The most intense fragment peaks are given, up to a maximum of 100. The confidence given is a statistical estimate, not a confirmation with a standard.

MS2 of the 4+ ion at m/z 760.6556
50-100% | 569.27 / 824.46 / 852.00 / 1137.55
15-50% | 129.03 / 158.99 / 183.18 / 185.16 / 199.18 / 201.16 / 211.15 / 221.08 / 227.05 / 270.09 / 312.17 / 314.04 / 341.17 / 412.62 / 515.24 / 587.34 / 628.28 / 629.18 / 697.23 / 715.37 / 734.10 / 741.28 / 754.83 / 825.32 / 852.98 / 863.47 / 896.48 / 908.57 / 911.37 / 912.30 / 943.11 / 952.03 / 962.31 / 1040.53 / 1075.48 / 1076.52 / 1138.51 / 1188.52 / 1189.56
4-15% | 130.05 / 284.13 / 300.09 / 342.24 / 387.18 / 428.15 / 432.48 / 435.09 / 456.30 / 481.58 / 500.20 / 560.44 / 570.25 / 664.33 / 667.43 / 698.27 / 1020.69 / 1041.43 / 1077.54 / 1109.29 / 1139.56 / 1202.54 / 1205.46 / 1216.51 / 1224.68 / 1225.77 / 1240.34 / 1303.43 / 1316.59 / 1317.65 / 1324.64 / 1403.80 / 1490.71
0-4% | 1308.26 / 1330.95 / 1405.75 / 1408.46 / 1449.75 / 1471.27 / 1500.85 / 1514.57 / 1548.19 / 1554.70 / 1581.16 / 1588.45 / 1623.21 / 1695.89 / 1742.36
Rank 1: RASGQSFEVILKSPSDLSPESPVLSSPPK - near certain
Mods: none
Chemical formula: C134H219N35O45
Explained intensity: 61%
Protein match: Stathmin-3 (Stmn3, O70166)
Residues: 48-76
Taxon: Mus musculus
Fragment ions: a1 or y1-H2O (129.03); b2-NH3 (211.15); y2-NH3 (227.05); y3 (341.17); y8++ (412.62); y4 (428.15); b8++ (432.48); y9++ (456.30); b9++ (481.58); b5 (500.20); y5 (515.24); b6-H2O or y11++ (569.27); b6 (587.34); y6 (628.28); b19+++ (667.43); y8 (824.46); y8 iso1 (825.32); b16++ (852.00); b8 (863.47); b17++ (908.57); y9 (911.37); y9 iso1 (912.30); b18-H2O++ (943.11); b18++ (952.03); y10 (1040.53); y10 iso1 (1041.43); b10 (1075.48); b10 iso1 (1076.52); y11 (1137.55); y11 iso1 (1138.51); b11 (1188.52); b11 iso1 (1189.56); y12 (1224.68); b12 (1316.59); b13 (1403.80); b14 (1500.85)

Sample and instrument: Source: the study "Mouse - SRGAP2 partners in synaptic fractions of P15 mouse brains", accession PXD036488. Taxonomy: Mus musculus. Sample conditions: strain: Swiss; material: brain synaptic membrane fraction; time: postnatal day 15; extract: co-immunoprecipitation, on-bead tryptic digest. Proteins were digested with trypsin. Spectra were acquired by HCD fragmentation; the instrument was Orbitrap Fusion. Expect fragment mass errors of up to 0.5 m/z.